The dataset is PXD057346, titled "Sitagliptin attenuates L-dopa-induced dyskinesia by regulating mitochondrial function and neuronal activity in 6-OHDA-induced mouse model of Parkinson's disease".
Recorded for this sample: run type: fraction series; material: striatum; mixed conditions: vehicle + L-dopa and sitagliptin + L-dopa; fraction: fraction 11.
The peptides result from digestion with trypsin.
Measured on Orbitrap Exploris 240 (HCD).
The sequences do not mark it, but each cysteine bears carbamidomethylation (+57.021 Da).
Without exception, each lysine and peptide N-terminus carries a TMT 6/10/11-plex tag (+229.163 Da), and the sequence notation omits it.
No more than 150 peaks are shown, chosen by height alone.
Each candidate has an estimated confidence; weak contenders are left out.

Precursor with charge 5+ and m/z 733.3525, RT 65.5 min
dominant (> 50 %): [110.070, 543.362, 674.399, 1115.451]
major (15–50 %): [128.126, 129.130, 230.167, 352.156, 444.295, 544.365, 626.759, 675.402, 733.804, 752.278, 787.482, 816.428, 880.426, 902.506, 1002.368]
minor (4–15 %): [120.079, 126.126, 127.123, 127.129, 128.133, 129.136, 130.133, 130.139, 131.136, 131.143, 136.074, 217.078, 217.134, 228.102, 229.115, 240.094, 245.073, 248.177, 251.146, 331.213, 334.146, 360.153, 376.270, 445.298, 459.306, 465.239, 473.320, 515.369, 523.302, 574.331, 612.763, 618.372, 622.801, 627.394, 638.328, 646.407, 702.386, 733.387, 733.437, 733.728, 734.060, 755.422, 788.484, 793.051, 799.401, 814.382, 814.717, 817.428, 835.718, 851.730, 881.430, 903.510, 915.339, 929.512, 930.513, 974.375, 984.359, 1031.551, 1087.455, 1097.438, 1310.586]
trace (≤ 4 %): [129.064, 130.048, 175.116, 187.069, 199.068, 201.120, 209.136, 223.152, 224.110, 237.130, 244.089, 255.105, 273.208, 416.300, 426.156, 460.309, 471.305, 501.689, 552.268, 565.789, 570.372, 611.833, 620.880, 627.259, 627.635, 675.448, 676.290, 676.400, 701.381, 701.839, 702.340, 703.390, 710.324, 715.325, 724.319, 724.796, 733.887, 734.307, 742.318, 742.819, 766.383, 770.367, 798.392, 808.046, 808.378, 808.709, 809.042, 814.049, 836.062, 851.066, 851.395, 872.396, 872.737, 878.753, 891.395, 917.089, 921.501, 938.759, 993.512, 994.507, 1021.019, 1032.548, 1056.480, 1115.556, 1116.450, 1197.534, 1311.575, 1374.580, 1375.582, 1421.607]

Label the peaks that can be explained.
[(376.270, "y1 +K"), (523.302, "y2 +M(ox)"), (638.328, "y3 +D"), (766.383, "y4 +Q"), (880.426, "y5 +N"), (993.512, "y6 +I"), (565.789, "y7 2+ +H"), (622.801, "y8 2+ +N"), (331.213, "b1 +T"), (444.295, "b2 +L"), (543.362, "b3 +V"), (674.399, "b4 +M"), (787.482, "b5 +L"), (902.506, "b6 +D"), (1031.551, "b7 +E"), (459.306, "y2-CH4SO"), (574.331, "y3-CH4SO"), (702.386, "y4-CH4SO"), (816.428, "y5-CH4SO"), (929.512, "y6-CH4SO"), (416.300, "a2"), (515.369, "a3"), (646.407, "a4"), (187.069, "int GE"), (201.120, "int LD-CO"), (217.078, "int DE-CO"), (223.152, "int HI-CO"), (229.115, "int LD"), (244.089, "int QD"), (245.073, "int DE"), (251.146, "int HI"), (360.153, "int MLD"), (110.070, "H immonium"), (230.167, "whole tag"), (126.126, "tag reporter"), (127.123, "tag reporter"), (127.129, "tag reporter"), (128.126, "tag reporter"), (128.133, "tag reporter"), (129.130, "tag reporter"), (129.136, "tag reporter"), (130.133, "tag reporter"), (130.139, "tag reporter"), (131.136, "tag reporter"), (131.143, "tag reporter"), (445.298, "b2 13C"), (460.309, "y2-CH4SO 13C"), (544.365, "b3 13C"), (675.402, "b4 13C"), (676.400, "b4 13C2"), (703.390, "y4-CH4SO 13C"), (788.484, "b5 13C"), (817.428, "y5-CH4SO 13C"), (881.430, "y5 13C"), (903.510, "b6 13C"), (930.513, "y6-CH4SO 13C"), (994.507, "y6 13C"), (1032.548, "b7 13C")]

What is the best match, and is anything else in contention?
- TLVMLDEQGEQLDRVEEGM(ox)NHINQDM(ox)K: almost certain

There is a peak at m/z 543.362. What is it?
m/z 543.362: b3, the first 3 residues (TLV), charge 1+.